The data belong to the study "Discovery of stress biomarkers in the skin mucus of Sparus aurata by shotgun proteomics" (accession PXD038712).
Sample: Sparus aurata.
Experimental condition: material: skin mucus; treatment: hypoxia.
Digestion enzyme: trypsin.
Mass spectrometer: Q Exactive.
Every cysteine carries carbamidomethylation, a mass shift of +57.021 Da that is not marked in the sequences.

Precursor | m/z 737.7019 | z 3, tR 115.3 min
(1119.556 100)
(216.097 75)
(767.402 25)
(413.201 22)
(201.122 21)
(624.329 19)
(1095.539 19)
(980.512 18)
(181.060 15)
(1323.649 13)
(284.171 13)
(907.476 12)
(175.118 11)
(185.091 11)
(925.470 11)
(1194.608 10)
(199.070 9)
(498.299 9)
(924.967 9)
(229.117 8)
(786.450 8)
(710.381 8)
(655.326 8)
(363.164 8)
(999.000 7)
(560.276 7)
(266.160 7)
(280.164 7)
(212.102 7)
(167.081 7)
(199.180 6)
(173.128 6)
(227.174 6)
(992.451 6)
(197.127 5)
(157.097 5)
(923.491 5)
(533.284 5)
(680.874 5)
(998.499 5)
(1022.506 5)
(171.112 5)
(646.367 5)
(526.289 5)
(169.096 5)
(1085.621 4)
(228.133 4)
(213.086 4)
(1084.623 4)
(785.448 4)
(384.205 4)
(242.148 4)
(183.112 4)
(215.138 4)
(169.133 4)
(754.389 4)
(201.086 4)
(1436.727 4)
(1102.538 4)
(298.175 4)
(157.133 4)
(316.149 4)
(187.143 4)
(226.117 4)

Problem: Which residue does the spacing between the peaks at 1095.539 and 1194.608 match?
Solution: The interval measures 99.069 and matches valine (V), residue mass 99.068.

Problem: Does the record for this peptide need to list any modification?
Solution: None.

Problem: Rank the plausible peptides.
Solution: {"SQFPSLDIEVDGGVGPDTIHK": "99%"}

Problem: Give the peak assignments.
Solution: 199.07 -> b(2)-NH3 | 216.10 -> b(2) | 266.16 -> y(2)-H2O | 280.16 -> internal PSL-H2O | 284.17 -> y(2) | 298.18 -> internal PSL | 316.15 -> internal SLD | 363.16 -> b(3) | 384.21 -> y(7) 2+ | 413.20 -> internal PSLD | 498.30 -> y(4) | 526.29 -> internal PSLDI | 655.33 -> internal PSLDIE | 710.38 -> y(6) | 767.40 -> y(7) | 923.49 -> y(9) | 924.97 -> y(18) 2+ | 925.47 -> y(18) 2+ isotope | 980.51 -> y(10) | 998.50 -> y(19) 2+ | 999.00 -> y(19) 2+ isotope | 1095.54 -> y(11) | 1194.61 -> y(12) | 1323.65 -> y(13) | 1436.73 -> y(14)

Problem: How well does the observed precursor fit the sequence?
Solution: Error -0.7 ppm vs. calculated m/z 737.7025.

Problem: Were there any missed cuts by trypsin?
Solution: It has none.

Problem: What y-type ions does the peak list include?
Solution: y2, y4, y6, y7, y9, y10, y11, y12, y13, y14, y18 and y19.